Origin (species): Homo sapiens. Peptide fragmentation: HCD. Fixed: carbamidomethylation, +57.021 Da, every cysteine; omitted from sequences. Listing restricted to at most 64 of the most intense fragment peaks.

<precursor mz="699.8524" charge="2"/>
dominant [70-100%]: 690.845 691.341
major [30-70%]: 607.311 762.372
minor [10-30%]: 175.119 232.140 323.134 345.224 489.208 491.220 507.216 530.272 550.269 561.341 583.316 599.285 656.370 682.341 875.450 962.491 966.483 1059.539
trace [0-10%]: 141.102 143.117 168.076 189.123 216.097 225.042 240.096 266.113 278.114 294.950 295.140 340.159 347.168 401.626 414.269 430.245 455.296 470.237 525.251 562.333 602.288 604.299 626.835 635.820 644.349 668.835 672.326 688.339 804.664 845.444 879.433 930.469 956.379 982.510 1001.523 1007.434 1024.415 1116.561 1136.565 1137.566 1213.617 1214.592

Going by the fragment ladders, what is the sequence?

Precursor m/z 699.8524, charge 2+, neutral mass 1397.690 Da.

Beginning at water plus a proton (19.018), read the y ions from the C-terminus:
y1 175.119: +156.101 = R
y2 232.140: +57.021 = G
y3 347.168: +115.028 = D
y5 491.220: +144.052 = a gap consistent with G + S
y6 604.299: +113.079 = L/I
y7 691.341: +87.042 = S
y8 762.372: +71.031 = A
y9 875.450: +113.078 = L/I
y10 962.491: +87.041 = S
y11 1059.539: +97.048 = P
y12 1116.561: +57.022 = G
y13 1213.617: +97.056 = P
From the last y ion to the intact peptide (MH+): 185.08 = a gap consistent with A + N, or G + Q

Result: [185.08 Da]PGPSLASL[144.052 Da]DGR, incomplete where a mass is shown. Any L could be I.

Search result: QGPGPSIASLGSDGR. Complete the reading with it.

QG accounts for the 185.08 gap (calc. 185.080).
GS accounts for the 144.052 gap (calc. 144.053).
Total: 1397.690 Da calculated, 1397.690 Da from the precursor.

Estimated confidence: 0.99
Peak labels: b_2-H2O (168.08), y_1 (175.12), y_2 (232.14), b_3-NH3 (266.11), b_4-NH3 (323.13), b_4 (340.16), y_3 (347.17), y_5 (491.22), b_6-NH3 (507.22), y_11++ (530.27), y_12-NH3++ (550.27), y_6 (604.30), y_13++ (607.31), y_14++ (635.82), parent-H2O++ (690.85), y_7 (691.34), y_8 (762.37), y_9 (875.45), y_10 (962.49), y_11 (1059.54), y_12 (1116.56), y_13 (1213.62)